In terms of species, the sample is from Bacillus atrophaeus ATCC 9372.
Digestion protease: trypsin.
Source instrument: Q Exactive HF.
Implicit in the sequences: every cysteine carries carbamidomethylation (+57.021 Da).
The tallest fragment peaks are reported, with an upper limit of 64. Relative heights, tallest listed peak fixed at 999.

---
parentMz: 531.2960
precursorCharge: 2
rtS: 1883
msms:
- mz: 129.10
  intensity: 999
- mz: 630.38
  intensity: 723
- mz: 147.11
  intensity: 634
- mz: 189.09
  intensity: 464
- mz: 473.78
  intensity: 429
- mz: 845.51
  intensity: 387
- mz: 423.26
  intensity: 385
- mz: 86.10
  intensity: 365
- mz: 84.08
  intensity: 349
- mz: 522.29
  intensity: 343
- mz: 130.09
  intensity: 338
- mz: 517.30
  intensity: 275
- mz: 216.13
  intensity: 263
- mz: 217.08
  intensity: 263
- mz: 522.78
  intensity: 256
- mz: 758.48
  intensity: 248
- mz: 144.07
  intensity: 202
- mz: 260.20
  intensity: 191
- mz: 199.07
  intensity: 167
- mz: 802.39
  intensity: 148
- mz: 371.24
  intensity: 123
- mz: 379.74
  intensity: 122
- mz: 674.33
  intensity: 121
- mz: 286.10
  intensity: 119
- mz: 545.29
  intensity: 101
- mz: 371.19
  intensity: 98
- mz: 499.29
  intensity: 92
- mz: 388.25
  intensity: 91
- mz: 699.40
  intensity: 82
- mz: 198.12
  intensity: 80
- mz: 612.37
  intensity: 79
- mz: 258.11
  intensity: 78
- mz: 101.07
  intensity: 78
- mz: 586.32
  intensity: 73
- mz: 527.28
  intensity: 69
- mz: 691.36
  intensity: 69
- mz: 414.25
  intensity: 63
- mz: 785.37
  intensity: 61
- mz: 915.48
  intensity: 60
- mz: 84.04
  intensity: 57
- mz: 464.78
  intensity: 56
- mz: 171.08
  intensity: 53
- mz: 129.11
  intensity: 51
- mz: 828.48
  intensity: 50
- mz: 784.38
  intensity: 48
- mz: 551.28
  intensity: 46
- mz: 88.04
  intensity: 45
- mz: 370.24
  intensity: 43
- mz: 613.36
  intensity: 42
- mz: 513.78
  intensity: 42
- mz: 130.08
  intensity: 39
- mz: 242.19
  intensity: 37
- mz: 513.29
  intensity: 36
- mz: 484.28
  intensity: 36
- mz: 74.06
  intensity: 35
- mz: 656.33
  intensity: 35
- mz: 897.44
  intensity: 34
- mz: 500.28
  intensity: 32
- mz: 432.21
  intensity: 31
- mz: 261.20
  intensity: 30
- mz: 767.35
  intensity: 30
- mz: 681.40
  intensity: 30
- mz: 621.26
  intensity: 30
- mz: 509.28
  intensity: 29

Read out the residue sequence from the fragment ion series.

Precursor (2+) at m/z 531.2960: neutral mass 1060.577 Da.

Series: y; read from: C-terminus; start: water plus a proton (19.018):
y1 147.11: +128.09 = K
y2 260.20: +113.09 = L/I
y3 388.25: +128.05 = Q
y4 517.30: +129.05 = E
y5 630.38: +113.08 = L/I
y6 758.48: +128.10 = K
y7 845.51: +87.03 = S
Final y -> MH+: 216.07 = possibly D + T, or E + S

The b ions, taken from the N-terminus, build up from a proton (1.007):
b2 217.08: +216.07 = possibly D + T, or E + S
b4 432.21: +215.13 = possibly K + S
b5 545.29: +113.08 = L/I
b6 674.33: +129.04 = E
b7 802.39: +128.06 = Q
b8 915.48: +113.09 = L/I
From the end of the b ladder to the whole peptide (MH+, less water): 128.09 = K

Reading, N- to C-terminus: [216.07]SKLEQLK (unresolved stretches are given as masses). Read L as L or I.

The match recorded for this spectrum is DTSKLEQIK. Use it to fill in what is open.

- DT: calculated 216.075, observed 216.07
Total: 1060.576 Da calculated, 1060.577 Da from the precursor.

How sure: 0.99
Matched peaks: 129.10 y1-H2O; 630.38 y5; 147.11 y1; 189.09 a2; 473.78 y8²⁺; 845.51 y7; 423.26 y7²⁺; 86.10 immonium L/I; 84.08 immonium K-NH3; 522.29 p-H2O²⁺; 130.09 y1-NH3; 517.30 y4; 216.13 int(SK); 217.08 b2; 522.78 p-NH3²⁺; 758.48 y6; 260.20 y2; 199.07 b2-H2O; 802.39 b7; 379.74 y6²⁺; 674.33 b6; 286.10 b3-H2O; 545.29 b5; 371.19 int(LEQ); 499.29 y4-H2O; 388.25 y3; 198.12 int(SK-H2O); 612.37 y5-H2O; 258.11 int(EQ); 101.07 immonium Q; 527.28 b5-H2O; 414.25 y7-H2O²⁺; 785.37 b7-NH3; 915.48 b8; 84.04 immonium E-H2O; 464.78 y8-H2O²⁺; 828.48 y7-NH3; 784.38 b7-H2O; 88.04 a1; 370.24 y3-H2O; 613.36 y5-NH3; 242.19 y2-H2O; 484.28 int(LEQI); 74.06 immonium T; 656.33 b6-H2O; 432.21 b4